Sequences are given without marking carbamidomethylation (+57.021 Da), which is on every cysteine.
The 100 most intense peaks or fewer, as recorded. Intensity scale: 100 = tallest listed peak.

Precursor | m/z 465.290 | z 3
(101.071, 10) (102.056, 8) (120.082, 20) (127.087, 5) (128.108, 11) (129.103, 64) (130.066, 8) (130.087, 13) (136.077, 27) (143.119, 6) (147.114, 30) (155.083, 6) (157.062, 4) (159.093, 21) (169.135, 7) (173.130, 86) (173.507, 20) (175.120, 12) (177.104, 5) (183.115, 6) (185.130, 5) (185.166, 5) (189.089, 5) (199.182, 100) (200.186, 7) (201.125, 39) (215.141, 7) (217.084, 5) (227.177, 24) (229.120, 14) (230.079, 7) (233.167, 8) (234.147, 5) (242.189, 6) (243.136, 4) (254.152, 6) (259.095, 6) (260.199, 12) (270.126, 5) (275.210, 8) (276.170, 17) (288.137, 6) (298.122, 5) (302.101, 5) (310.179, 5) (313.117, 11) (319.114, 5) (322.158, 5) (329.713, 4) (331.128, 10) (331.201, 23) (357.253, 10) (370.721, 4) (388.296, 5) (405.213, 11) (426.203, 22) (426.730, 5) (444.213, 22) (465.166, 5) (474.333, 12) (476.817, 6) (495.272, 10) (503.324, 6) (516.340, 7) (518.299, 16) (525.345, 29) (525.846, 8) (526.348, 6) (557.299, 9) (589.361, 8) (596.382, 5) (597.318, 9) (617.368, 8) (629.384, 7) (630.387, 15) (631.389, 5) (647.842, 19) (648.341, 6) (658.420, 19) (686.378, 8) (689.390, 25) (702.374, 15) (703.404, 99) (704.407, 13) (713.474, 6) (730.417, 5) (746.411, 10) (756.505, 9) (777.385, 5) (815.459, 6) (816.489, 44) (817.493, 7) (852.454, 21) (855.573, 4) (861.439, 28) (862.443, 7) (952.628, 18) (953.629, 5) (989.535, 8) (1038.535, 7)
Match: TVSGPPVGTLKPLK
Confidence: 0.99
Chemical formula: C64H112N16O18
Theoretical neutral mass: 1392.8341 Da
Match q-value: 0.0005
Specificity: one end was not made by the enzyme
Order not fixed by the main ion series: T1-V2, S3-G4, G8-K11
Annotation: 147.11 (y1) | 260.20 (y2) | 357.25 (y3) | 756.51 (y7) | 855.57 (y8) | 952.63 (y9) | 476.82 (y9++) | 525.35 (y10++) | 201.13 (b2) | 129.10 (y1-H2O) | 130.09 (y1-NH3) | 242.19 (y2-H2O) | 516.34 (y10-H2O++) | 183.12 (b2-H2O) | 173.13 (a2) | 254.15 (int PVG) | 596.38 (int PVGTLK) | 525.85 (y10++ isotope) | 526.35 (y10++ 2nd isotope) | 953.63 (y9 isotope)

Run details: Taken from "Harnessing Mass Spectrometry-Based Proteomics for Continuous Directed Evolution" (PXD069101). Sample organism: Saccharomyces cerevisiae. The sample: method: nano C18 LC, Orbitrap Fusion DDA, label-free. Digestion protease: trypsin. Spectra were acquired by HCD fragmentation.